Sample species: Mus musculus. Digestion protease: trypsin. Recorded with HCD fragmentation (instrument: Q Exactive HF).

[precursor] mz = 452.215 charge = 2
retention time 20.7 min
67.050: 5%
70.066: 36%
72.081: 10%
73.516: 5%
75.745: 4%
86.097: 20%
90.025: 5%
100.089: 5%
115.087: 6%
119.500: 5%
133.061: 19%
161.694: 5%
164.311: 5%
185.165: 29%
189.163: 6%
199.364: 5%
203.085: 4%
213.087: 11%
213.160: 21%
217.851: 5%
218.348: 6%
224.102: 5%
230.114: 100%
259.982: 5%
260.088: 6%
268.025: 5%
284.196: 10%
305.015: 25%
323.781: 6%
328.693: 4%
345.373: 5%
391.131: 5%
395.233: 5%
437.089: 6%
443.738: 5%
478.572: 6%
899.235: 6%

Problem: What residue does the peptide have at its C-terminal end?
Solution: Asparagine (N).

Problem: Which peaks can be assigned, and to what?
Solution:
y1 133.061
y2 230.114
b2 213.160
b3 284.196
y2-NH3 213.087
a2 185.165
int(AM) 203.085
int(SGD) 260.088
int(MSGD) 391.131
P immonium 70.066
V immonium 72.081
L/I immonium 86.097

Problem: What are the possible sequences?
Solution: {"VLAMSGDPN": "good"}

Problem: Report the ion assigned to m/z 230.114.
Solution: The annotation at m/z 230.114 is y2, which stands for the last 2 residues (PN), charge 1+.

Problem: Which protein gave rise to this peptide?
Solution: Serine/threonine-protein phosphatase 2A 65 kDa regulatory subunit A alpha isoform (Ppp2r1a, Q76MZ3), residues 486 to 494.